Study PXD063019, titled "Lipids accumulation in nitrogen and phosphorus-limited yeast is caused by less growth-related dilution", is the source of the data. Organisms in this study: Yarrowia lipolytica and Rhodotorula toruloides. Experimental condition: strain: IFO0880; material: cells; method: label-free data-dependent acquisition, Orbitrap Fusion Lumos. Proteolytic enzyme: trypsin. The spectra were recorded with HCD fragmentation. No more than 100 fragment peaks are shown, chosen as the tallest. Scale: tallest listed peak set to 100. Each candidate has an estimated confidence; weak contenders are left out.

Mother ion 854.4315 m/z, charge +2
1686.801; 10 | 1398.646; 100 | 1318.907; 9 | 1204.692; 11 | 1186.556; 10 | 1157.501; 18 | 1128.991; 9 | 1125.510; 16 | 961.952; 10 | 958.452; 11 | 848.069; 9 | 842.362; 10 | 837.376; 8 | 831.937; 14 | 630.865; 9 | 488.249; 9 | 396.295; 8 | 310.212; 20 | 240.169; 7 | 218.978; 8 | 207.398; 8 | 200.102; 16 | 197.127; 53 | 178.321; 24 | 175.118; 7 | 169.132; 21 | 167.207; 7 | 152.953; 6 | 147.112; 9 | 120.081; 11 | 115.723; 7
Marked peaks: a2 at 169.132, y1 at 175.118, b2 at 197.127, b3 at 310.212, y7 at 958.452, y9 at 1186.556, y11 at 1398.646
Leading candidate: PVIPDEVTDYYLQR
Probability: 85%
Modifications: none
Molecular formula: C78H118N18O25
Matched intensity: 47%
Cleavages seen: 5 of 13
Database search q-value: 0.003